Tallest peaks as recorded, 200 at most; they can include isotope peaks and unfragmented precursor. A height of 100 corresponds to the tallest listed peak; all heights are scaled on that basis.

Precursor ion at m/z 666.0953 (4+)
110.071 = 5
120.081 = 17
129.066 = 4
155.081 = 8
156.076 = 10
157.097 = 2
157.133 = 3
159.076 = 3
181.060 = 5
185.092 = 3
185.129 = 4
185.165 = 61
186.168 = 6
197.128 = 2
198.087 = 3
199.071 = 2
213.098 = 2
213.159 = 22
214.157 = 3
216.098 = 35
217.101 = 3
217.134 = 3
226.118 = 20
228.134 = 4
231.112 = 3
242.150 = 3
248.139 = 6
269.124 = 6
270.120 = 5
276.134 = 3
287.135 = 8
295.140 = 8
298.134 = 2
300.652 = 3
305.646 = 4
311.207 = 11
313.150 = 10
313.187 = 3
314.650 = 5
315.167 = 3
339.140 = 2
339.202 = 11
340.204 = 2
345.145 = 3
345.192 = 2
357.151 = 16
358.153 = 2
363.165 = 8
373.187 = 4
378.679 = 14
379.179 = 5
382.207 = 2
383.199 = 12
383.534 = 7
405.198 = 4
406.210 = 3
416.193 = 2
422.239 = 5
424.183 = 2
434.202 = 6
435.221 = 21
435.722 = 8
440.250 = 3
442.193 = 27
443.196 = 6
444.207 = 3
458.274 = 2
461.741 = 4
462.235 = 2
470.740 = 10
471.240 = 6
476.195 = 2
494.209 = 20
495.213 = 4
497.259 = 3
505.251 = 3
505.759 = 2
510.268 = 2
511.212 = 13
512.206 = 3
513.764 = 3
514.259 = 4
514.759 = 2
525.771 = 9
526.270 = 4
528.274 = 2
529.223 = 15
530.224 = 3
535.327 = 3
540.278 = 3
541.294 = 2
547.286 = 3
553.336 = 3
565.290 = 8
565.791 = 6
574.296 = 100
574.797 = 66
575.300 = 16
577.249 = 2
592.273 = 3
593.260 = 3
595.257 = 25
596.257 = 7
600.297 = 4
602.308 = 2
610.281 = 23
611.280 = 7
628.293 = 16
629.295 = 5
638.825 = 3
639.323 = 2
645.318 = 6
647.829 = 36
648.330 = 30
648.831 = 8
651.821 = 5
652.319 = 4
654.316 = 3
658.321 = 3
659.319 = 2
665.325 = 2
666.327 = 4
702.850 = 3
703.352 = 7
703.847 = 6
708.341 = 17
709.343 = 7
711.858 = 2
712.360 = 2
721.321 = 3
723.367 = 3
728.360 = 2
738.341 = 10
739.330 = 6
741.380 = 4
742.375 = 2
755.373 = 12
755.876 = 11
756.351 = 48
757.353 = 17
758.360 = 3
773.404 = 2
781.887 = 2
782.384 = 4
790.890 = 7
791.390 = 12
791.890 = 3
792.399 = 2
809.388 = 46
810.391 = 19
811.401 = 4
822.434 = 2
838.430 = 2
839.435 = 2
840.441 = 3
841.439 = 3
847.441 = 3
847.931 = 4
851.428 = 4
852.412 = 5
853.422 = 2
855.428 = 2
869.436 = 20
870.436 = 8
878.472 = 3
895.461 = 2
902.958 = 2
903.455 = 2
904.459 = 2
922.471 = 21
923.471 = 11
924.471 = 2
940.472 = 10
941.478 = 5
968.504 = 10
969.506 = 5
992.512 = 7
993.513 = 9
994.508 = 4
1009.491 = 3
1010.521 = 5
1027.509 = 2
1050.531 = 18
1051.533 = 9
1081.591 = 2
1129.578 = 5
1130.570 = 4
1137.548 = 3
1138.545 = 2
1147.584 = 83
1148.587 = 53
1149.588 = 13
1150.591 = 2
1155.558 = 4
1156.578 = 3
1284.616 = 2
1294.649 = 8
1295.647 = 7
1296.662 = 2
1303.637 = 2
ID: VIPSQESVQLASQFPGAITLTHSGGH - 99%
Modifications: none; Formula: C117H185N33O38; Mass error: -1.4 ppm; Bond coverage: 20 of 25; Organism: Homo sapiens; Precursor neutral mass: 2660.352 Da; Residues the ladder does not order: V1-I2, P3-S7
Peak assignments: y1 = 156.076, y2 = 213.098, y3 = 270.120, y4 = 357.151, y5 = 494.209, y6 = 595.257, y6 2+ = 298.134, y7 = 708.341, y8 = 809.388, y8 2+ = 405.198, y9 = 922.471, y9 2+ = 461.741, y10 = 993.513, y10 2+ = 497.259, y11 = 1050.531, y11 2+ = 525.771, y12 = 1147.584, y12 2+ = 574.296, y12 3+ = 383.199, y13 = 1294.649, y13 2+ = 647.829, y14 2+ = 711.858, y15 2+ = 755.373, y16 2+ = 790.890, y17 2+ = 847.441, y17 3+ = 565.290, b2 = 213.159, b7 = 741.380, b8 = 840.441, b9 = 968.504, b10 = 1081.591, y4-H2O = 339.140, y5-H2O = 476.195, y6-H2O = 577.249, y9-H2O = 904.459, y12-H2O = 1129.578, y13-H2O 2+ = 638.825, y14-H2O 2+ = 702.850, y14-NH3 2+ = 703.352, y16-H2O 2+ = 781.887, y16-NH3 2+ = 782.384, y17-H2O 2+ = 838.430, y18-NH3 2+ = 902.958, b7-H2O = 723.367, b8-H2O = 822.434, a2 = 185.165, internal GA = 129.066, internal PG = 155.081, internal PS-CO = 157.097, internal LA-CO = 157.133, internal AS = 159.076, internal PS = 185.092, internal LA = 185.129, internal SQ-H2O = 198.087, internal SQ = 216.098, internal PGA = 226.118, internal VQ = 228.134, internal QL = 242.150, internal QF-CO = 248.139, internal ASQ-H2O = 269.124, internal QF = 276.134, internal ASQ = 287.135, internal PSQ-H2O = 295.140, internal PSQ = 313.150, internal QLA = 313.187, internal SVQ = 315.167, internal PGAI = 339.202, internal SQF = 363.165, internal QFP = 373.187, internal ASQF = 434.202, internal PGAIT = 440.250, internal PSQE = 442.193, internal QESV = 444.207, internal PSQES = 529.223, internal PGAITL = 553.336, internal PSQESV = 628.293, imm. H = 110.071, imm. F = 120.081, a2 isotope = 186.168, internal SQ isotope = 217.101, internal PGAI isotope = 340.204, y4 isotope = 358.153, y12 3+ isotope = 383.534, internal PSQE isotope = 443.196, y5 isotope = 495.213, y11 2+ isotope = 526.270, internal PSQES isotope = 530.224, y12 2+ isotope = 574.797, y12 2+ 2nd isotope = 575.300, y6 isotope = 596.257, internal PSQESV isotope = 629.295, y13-H2O 2+ isotope = 639.323, y13 2+ isotope = 648.330, y13 2+ 2nd isotope = 648.831, y14-NH3 2+ isotope = 703.847, y7 isotope = 709.343, y14 2+ isotope = 712.360, y15 2+ isotope = 755.876, y16 2+ isotope = 791.390, y16 2+ 2nd isotope = 791.890, y16 2+ 3rd isotope = 792.399, y8 isotope = 810.391, y8 2nd isotope = 811.401, b8 isotope = 841.439, y18-NH3 2+ isotope = 903.455, y9 isotope = 923.471, y9 2nd isotope = 924.471, b9 isotope = 969.506, y10 isotope = 994.508, y11 isotope = 1051.533, y12 isotope = 1148.587, y12 2nd isotope = 1149.588, y12 3rd isotope = 1150.591, y13 isotope = 1295.647

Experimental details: Material from Homo sapiens was analysed. Fragmentation | HCD.